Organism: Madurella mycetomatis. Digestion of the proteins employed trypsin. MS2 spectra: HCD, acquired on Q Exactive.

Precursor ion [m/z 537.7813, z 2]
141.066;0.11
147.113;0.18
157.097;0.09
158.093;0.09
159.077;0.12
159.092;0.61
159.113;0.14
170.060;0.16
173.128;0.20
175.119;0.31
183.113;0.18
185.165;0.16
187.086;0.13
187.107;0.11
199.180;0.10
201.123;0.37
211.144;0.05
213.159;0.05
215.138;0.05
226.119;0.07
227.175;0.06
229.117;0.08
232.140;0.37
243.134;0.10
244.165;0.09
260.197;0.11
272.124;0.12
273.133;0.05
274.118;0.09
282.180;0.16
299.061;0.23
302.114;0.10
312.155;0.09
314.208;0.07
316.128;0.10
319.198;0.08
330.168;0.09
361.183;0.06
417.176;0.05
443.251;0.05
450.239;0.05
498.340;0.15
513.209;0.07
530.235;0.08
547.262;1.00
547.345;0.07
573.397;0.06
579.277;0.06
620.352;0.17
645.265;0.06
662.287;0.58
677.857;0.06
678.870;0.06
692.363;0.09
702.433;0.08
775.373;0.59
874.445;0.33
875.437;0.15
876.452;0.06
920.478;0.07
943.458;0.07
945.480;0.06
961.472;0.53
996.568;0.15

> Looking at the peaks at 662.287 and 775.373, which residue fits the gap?
The difference is 113.086, which corresponds to leucine or isoleucine (L/I), residue mass 113.084.

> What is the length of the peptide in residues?
Peptide length = 9 residues.

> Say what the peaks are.
158.093 -> y(1)-NH3, 159.092 -> imm. W, 159.113 -> internal SV-CO, 173.128 -> a(2), 175.119 -> y(1), 183.113 -> b(2)-H2O, 185.165 -> internal VI-CO, 187.107 -> internal SV, 201.123 -> b(2), 213.159 -> internal VI, 229.117 -> internal ID, 232.140 -> y(2), 274.118 -> internal DW-CO, 282.180 -> b(3)-H2O, 302.114 -> internal DW, 316.128 -> internal WE, 361.183 -> y(3), 530.235 -> y(4)-NH3, 547.262 -> y(4), 645.265 -> y(5)-NH3, 662.287 -> y(5), 775.373 -> y(6), 874.445 -> y(7), 943.458 -> y(8)-H2O, 961.472 -> y(8)

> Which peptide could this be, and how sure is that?
ISVIDWEGR (very high)